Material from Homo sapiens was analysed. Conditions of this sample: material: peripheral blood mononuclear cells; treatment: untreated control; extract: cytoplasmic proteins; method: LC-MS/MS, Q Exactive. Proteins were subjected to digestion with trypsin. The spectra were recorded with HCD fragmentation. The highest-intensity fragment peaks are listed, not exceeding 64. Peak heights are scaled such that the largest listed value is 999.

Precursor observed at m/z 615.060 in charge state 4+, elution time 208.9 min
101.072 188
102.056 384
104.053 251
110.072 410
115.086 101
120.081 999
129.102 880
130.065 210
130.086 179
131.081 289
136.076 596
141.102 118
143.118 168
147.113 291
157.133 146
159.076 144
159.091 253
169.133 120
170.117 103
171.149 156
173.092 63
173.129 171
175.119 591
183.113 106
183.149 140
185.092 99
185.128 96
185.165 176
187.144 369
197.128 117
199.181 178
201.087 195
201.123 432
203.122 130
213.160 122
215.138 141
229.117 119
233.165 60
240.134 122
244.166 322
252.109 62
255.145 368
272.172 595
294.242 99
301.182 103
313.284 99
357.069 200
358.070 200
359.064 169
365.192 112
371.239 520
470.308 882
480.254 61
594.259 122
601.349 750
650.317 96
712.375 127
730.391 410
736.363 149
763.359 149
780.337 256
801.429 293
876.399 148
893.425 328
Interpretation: LNHNDWIKQ(deam)YETLAEMVVPR
Confidence: probable
Other candidates: LNHNDWIKQYETLAEMVVPR picked at isotope +1 - unlikely
Either deamidation, or the instrument picked a heavier isotope.
Elemental formula: C110H169N29O33S
Calculated mass: 2456.2158 Da
Taxon: Homo sapiens
Observed mass: 2456.211 Da
Annotated peaks under the best match: 102.056 -> imm. E; 104.053 -> imm. M; 110.072 -> imm. H; 136.076 -> imm. Y; 157.133 -> LA-CO internal; 159.091 -> imm. W; 169.133 -> VP-CO internal; 173.092 -> AE-CO internal; 175.119 -> y1; 185.128 -> LA internal; 187.144 -> TL-CO internal; 197.128 -> VP internal; 201.087 -> AE internal; 215.138 -> TL internal; 252.109 -> NH internal; 255.145 -> y2-NH3; 272.172 -> y2; 301.182 -> y5++; 365.192 -> b3; 371.239 -> y3; 470.308 -> y4; 594.259 -> b5; 601.349 -> y5; 712.375 -> y6-H2O; 730.391 -> y6; 763.359 -> b12-H2O++; 780.337 -> b6; 801.429 -> y7; 876.399 -> b7-NH3; 893.425 -> b7